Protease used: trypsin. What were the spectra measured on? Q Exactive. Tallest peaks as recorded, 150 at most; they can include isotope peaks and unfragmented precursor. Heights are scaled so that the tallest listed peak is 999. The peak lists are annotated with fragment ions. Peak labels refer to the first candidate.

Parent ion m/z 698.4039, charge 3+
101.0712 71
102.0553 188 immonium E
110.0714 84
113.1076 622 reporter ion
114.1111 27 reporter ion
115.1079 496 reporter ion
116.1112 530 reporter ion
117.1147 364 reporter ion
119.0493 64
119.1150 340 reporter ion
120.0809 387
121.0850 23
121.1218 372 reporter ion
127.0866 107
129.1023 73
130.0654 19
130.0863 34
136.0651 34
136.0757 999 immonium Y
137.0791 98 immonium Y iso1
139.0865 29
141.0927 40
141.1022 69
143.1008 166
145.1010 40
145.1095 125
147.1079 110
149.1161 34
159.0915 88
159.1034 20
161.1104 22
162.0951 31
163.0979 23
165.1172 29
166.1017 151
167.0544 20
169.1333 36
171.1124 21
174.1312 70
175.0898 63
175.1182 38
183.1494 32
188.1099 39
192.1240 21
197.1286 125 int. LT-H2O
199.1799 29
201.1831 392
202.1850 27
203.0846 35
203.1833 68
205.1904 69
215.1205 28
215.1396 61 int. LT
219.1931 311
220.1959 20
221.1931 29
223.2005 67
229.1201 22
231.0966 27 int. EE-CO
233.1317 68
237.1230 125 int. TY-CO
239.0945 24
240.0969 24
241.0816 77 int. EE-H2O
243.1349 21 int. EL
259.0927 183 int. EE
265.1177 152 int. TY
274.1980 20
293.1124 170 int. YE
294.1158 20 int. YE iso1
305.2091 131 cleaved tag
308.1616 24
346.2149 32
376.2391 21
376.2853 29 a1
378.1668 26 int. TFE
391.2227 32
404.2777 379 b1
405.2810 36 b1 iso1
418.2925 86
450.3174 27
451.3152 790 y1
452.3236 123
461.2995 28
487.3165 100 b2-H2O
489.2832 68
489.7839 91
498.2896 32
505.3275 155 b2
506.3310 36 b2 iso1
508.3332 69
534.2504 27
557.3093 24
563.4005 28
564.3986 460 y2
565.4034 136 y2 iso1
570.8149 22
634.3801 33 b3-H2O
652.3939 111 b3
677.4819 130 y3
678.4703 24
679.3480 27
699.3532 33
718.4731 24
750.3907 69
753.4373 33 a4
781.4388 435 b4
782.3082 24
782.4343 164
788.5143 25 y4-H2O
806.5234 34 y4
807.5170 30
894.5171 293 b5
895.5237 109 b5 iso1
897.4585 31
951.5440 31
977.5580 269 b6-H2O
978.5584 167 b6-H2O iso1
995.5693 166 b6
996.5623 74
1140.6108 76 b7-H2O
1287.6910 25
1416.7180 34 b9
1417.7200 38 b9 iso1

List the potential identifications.
(+304.21)-VTFELTYEELLK(+304.21)
P(correct): 99%
Alternatives: nothing close

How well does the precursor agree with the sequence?
Taking 698.4045 as the calculated m/z, the error equals -0.9 ppm.

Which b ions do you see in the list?
b1, b2, b3, b4, b5, b6 and b9.

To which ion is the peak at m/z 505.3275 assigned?
m/z 505.3275: b2, the first 2 residues (VT), charge 1+.

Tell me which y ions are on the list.
y1, y2, y3 and y4.